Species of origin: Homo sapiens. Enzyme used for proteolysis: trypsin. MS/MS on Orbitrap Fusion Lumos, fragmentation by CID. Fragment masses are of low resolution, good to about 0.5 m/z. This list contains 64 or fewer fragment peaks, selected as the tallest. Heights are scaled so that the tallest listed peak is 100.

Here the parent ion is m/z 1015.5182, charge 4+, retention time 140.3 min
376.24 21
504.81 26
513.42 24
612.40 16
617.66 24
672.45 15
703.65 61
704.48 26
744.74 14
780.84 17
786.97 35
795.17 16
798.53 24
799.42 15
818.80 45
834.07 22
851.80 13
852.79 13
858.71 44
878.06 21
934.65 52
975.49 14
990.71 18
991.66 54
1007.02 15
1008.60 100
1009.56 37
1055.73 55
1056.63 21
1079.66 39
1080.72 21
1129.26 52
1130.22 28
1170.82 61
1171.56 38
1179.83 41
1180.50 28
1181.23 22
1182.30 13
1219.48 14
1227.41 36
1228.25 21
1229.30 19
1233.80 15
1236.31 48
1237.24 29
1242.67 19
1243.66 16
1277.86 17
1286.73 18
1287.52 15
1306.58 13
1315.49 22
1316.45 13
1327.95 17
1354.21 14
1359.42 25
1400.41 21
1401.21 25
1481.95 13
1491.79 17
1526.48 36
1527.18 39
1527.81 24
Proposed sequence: [TMT6plex]-MFILDRVEGDTC[Carbamidomethyl]SLNEFTITGSTYAPIGEVHK[TMT6plex] - 0.99
Mods: a TMT 6/10/11-plex tag on the N-terminus, carbamidomethylation on C12 and a TMT 6/10/11-plex tag on K32 | Chemical formula: C174[13C]8H286N42[15N]2O56S2 | Theoretical neutral mass: 4058.0535 Da | Mass error: -2.4 ppm | Explained intensity: 54% | Backbone bonds with an ion: 18 of 31 | Protein match: Sarcoplasmic/endoplasmic reticulum calcium ATPase 2 (ATP2A2, P16615) | Measured neutral mass: 4058.044 Da
Identified fragments: 376.24: y1; 504.81: y7^2+; 513.42: y2; 612.40: y3; 617.66: b8^2+; 672.45: y10^2+; 703.65: b10^2+; 795.17: y13^2+; 798.53: y5; 799.42: y5 isotope; 834.07: b12^2+; 851.80: y14^2+ or y21^3+; 975.49: y16^2+; 1008.60: y7; 1009.56: y7 isotope; 1055.73: b16^2+; 1079.66: y8; 1080.72: y8 isotope; 1129.26: b17^2+; 1170.82: b18-H2O^2+; 1179.83: b18^2+; 1233.80: b8 or y31^3+; 1236.31: b19^2+; 1242.67: y9; 1243.66: y9 isotope; 1286.73: b20^2+; 1315.49: b21^2+; 1327.95: y22^2+; 1400.41: b23-H2O^2+; 1481.95: b24-H2O^2+; 1526.48: b25^2+; 1527.81: y26^2+